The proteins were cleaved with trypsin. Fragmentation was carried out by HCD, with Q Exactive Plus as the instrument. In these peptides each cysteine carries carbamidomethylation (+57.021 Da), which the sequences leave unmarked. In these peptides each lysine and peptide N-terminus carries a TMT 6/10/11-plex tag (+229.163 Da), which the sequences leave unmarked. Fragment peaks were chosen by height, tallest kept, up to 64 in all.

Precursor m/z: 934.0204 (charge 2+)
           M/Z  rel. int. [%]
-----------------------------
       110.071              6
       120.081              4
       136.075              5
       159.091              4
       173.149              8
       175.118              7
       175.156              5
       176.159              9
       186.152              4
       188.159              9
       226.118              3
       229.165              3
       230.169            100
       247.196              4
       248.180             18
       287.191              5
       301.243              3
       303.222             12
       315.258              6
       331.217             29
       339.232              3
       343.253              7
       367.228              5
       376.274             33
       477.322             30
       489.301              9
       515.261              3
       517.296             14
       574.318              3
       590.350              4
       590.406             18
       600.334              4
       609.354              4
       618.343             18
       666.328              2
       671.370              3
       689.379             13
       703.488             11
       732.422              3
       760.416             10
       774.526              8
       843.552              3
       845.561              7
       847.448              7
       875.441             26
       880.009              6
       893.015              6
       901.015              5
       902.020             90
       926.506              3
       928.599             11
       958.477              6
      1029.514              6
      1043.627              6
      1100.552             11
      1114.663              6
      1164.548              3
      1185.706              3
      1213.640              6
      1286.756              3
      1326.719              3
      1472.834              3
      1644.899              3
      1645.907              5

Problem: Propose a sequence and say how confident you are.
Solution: TWTAADM(+15.99)AALITK, almost certain

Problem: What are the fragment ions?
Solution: y1 376.274; y2 477.322; y3 590.406; y4 703.488; y5 774.526; y6 845.561; b1 331.217; b2 517.296; b3 618.343; b4 689.379; b5 760.416; b6 875.441; b9 1164.548; y7-CH4SO 928.599; y8-CH4SO 1043.627; y9-CH4SO 1114.663; y10-CH4SO 1185.706; y12-CH4SO 1472.834; b3-H2O 600.334; b4-H2O 671.370; b7-CH4SO 958.477; b8-CH4SO 1029.514; b9-CH4SO 1100.552; b10-CH4SO 1213.640; b11-CH4SO 1326.719; a1 303.222; a2 489.301; a3 590.350; a5 732.422; a6 847.448; parent-CH4SO^2 902.020; immonium W 159.091; intact tag 230.169

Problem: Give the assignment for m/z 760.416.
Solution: mz=760.416; ion=b5; description=the first 5 residues (TWTAA), charge 1+

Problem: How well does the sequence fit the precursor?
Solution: The error is -3.4 ppm relative to the theoretical m/z of 934.0236.